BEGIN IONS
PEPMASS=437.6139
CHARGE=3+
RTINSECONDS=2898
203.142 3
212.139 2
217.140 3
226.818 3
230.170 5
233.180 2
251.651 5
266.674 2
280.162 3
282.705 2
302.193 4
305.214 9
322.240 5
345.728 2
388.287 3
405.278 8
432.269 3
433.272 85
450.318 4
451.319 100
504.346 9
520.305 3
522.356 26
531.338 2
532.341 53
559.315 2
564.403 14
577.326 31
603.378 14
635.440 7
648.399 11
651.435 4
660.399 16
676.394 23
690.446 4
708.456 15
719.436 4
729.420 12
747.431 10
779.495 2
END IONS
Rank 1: [TMTpro]-QVAGSLK[TMTpro]
Estimated confidence: firm, 99%
Modifications: a TMTpro tag on the N-terminus and a TMTpro tag on K7
Elemental formula: C46[13C]14H105N11[15N]4O16
Monoisotopic mass: 1309.8215 Da
Precursor error: -1.2 ppm
Cleavages seen: 6 of 6
Protein: ATP synthase subunit alpha (atpA, Q6MGM5)
Protein positions: 379-385
Species: Bdellovibrio bacteriovorus
Stretches of unproven order: none
Fragment ions:
ion	m/z
y2++	282.705
cleaved tag	305.214
y4-H2O++	345.728
a1	405.278
b1	433.272
y1	451.319
a2	504.346
b2	532.341
y2	564.403
b3	603.378
y3	651.435
b4	660.399
y4-H2O	690.446
y4	708.456
a5	719.436
b5-H2O	729.420
b5	747.431
y5	779.495

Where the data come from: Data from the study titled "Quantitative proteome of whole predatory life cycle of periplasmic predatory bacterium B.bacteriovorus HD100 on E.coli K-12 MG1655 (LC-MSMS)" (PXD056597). Derived from Bdellovibrio bacteriovorus HD100. The digesting enzyme was trypsin. Instrument: Orbitrap Fusion Lumos.